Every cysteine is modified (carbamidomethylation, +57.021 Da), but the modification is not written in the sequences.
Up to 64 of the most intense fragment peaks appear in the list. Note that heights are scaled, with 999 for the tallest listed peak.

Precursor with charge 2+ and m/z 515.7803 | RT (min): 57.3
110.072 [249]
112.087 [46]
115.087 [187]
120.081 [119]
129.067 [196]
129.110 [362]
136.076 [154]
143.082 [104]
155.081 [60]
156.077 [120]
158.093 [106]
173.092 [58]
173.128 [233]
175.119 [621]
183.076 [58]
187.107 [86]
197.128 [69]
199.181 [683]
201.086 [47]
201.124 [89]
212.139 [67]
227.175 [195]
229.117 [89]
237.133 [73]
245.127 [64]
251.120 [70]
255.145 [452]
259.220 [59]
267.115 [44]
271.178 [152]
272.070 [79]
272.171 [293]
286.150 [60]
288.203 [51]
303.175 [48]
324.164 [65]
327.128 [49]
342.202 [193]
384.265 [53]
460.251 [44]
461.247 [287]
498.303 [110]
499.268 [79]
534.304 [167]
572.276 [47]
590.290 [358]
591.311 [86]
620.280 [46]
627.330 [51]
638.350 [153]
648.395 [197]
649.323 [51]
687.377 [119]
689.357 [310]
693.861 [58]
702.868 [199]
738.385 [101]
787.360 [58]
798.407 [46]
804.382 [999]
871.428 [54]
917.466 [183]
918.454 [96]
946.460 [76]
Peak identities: 175.119 [y1+ +R], 303.175 [y2+ +Q], 461.247 [y4+ +SA], 590.290 [y5+ +E], 689.357 [y6+ +V], 804.382 [y7+ +D], 917.466 [y8+ +L], 227.175 [b2+ +LL], 342.202 [b3+ +D], 158.093 [y1-NH3+], 286.150 [y2-NH3+], 572.276 [y5-H2O+], 787.360 [y7-NH3+], 199.181 [a2+], 201.124 [int(LD-CO)], 229.117 [int(LD)], 112.087 [Imm-R-NH3]
Ranked matches:
  LLDVESAQR (0.99)
Modified residues: none
Chemical formula: C43H75N13O16
Monoisotopic mass: 1029.5455 Da
Matched intensity: 45%
Bonds covered: 7 of 8
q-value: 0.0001
Source protein: Phosphatase and actin regulator 1 (PHACTR1, Q9C0D0)
Position in protein: 18-26
Species: Homo sapiens
Precursor neutral mass: 1029.546 Da
Stretches of unproven order: S6-A7

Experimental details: Origin (species): Homo sapiens. Recorded for this sample: material: brain tissue, entorhinal cortex; clinical group: Alzheimer's disease (Braak stage III-IV); extract: NAS-d3 chemical acetylation, unenriched peptides (global proteome and acetylome). Protease used: trypsin. Acquisition: HCD on Q Exactive HF.